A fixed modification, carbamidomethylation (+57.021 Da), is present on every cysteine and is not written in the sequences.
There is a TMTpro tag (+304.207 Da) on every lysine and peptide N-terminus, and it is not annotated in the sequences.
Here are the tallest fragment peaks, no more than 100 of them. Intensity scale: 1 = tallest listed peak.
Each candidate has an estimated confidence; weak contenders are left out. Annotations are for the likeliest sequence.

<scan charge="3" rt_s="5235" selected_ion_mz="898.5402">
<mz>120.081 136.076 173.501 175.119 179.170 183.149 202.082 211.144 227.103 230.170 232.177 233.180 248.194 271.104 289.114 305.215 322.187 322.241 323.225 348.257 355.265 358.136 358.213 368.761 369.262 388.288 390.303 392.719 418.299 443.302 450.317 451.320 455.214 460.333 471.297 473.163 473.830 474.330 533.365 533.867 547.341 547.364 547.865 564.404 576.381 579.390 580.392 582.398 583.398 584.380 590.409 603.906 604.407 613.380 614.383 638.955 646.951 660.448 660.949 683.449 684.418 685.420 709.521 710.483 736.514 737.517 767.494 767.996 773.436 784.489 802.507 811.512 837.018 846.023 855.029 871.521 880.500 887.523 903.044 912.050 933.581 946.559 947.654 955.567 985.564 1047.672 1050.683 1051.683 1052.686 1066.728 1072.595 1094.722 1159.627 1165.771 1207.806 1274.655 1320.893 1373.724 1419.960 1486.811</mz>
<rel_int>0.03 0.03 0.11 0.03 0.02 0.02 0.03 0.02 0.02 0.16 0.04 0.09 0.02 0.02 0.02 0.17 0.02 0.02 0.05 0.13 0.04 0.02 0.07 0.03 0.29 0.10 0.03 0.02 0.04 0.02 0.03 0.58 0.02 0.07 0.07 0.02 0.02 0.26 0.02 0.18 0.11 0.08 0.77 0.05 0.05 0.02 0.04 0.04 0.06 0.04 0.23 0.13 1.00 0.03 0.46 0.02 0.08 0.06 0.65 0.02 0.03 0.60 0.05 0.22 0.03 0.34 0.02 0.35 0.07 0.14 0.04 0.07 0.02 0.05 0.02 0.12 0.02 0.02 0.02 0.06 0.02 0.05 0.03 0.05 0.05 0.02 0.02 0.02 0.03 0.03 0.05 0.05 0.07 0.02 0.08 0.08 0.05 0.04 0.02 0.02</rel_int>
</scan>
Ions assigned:
  120.081 imm(F)
  136.076 imm(Y)
  183.149 int. PL-CO
  202.082 int. SN
  211.144 int. PL
  271.104 int. SSN-H2O
  289.114 int. SSN
  305.215 whole tag
  358.213 int. PLF
  369.262 b1++
  451.320 y1+
  471.297 int. PLFI
  474.330 b3++
  547.865 b4++
  584.380 int. PLFII
  604.407 b5++
  614.383 y2+
  660.949 b6++
  683.449 int. PLFIIV
  685.420 y3+
  709.521 a1+
  710.483 b7++
  737.517 b1+
  767.996 b8++
  784.489 y4+
  802.507 b9-H2O++
  811.512 b9++
  846.023 b10-H2O++
  855.029 b10++
  871.521 y5+
  903.044 b11-H2O++
  912.050 b11++
  946.559 b12-H2O++
  947.654 b3+
  955.567 b12++
  985.564 y6+
  1066.728 a4+
  1072.595 y7+
  1094.722 b4+
  1159.627 y8+
  1207.806 b5+
  1274.655 y9+
  1320.893 b6+
  1373.724 y10+
  1419.960 b7+
  1486.811 y11+
Top hit: KPLFIIVDSSNSVAYK
Confidence: 99%
Elemental formula: C107[13C]21H208N22[15N]6O33; Calculated monoisotopic mass: 2692.5985 Da; Bond coverage: 14 of 15; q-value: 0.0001; From protein: Protein SCAI (Scai, A0A8I6GB80); Protein positions: 428-443; Stretches of unproven order: P2-L3

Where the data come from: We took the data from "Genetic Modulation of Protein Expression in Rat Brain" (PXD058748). The sample was sourced from Rattus norvegicus. Recorded for this sample: material: whole brain. Digestion enzyme: trypsin. Note that the data were acquired on Orbitrap Fusion with HCD fragmentation.